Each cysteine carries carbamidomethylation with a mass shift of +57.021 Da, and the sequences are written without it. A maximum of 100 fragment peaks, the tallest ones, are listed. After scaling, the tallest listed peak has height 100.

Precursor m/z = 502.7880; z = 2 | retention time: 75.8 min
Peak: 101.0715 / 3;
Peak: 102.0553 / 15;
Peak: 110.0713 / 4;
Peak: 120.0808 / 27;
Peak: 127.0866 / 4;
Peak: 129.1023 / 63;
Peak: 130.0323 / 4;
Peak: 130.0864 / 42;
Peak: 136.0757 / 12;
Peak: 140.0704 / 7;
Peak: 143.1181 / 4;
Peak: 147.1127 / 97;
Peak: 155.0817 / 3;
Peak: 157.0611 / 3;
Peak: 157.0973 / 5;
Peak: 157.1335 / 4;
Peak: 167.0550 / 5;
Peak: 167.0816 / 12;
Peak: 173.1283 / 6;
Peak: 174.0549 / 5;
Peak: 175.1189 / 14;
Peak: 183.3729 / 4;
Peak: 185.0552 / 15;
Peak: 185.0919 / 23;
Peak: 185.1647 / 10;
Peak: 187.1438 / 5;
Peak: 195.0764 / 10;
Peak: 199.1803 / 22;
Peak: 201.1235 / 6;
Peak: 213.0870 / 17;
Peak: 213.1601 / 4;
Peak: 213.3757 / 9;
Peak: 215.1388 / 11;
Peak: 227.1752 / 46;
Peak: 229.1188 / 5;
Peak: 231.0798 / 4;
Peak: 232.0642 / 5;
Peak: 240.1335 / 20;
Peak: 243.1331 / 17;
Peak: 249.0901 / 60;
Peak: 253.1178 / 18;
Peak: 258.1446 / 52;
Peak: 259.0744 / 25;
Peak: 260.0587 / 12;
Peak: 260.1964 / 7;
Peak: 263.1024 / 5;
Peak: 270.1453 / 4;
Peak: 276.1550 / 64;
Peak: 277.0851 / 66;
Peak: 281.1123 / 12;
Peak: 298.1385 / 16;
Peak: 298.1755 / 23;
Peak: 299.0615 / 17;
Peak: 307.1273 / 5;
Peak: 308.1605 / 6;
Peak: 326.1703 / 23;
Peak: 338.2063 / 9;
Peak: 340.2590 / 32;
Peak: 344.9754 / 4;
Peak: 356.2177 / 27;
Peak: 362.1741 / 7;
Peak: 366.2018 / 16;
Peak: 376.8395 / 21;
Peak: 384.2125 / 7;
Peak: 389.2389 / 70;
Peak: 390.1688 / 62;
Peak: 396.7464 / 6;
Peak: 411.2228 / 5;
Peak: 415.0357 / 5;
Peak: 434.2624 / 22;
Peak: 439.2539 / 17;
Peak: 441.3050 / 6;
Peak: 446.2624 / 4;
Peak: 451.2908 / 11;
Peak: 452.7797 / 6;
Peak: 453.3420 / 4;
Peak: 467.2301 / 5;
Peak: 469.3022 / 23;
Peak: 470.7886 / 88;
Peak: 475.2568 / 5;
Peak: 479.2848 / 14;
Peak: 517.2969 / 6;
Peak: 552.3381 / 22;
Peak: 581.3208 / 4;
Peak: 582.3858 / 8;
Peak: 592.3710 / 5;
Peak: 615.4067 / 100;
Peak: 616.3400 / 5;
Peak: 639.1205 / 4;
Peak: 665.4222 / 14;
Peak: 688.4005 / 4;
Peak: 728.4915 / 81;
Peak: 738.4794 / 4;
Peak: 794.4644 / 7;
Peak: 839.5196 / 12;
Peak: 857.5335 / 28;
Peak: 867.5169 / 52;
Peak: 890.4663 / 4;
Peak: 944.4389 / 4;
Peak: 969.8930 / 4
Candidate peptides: {"M(+15.99)Q(+0.98)LILLEK": "70%", "M(+15.99)Q(+0.98)IILLEK": "25%"}
Peak identities under the best match: imm(E) = 102.0553, y1-H2O = 129.1023, y1-NH3 = 130.0864, y1 = 147.1127, int(LI-CO) = 199.1803, b2-CH4SO = 213.0870, int(Q(+0.98)L-CO) = 215.1388, int(LI) = 227.1752, int(Q(+0.98)L) = 243.1331, a2 = 249.0901, y2-H2O = 258.1446, b2-H2O = 259.0744, b2-NH3 = 260.0587, y2 = 276.1550, b2 = 277.0851, b3-CH4SO = 326.1703, int(LIL) = 340.2590, int(Q(+0.98)LI) = 356.2177, a3 = 362.1741, y3 = 389.2389, b3 = 390.1688, b4-CH4SO = 439.2539, int(LILL) = 453.3420, int(Q(+0.98)LIL) = 469.3022, precursor-CH4SO²⁺ = 470.7886, b5-CH4SO = 552.3381, y5 = 615.4067, b5 = 616.3400, b6-CH4SO = 665.4222, y6 = 728.4915, b7-CH4SO = 794.4644, y7-H2O = 839.5196, y7 = 857.5335

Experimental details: Proteins were cut into peptides with trypsin. Note that the instrument was Q Exactive HF.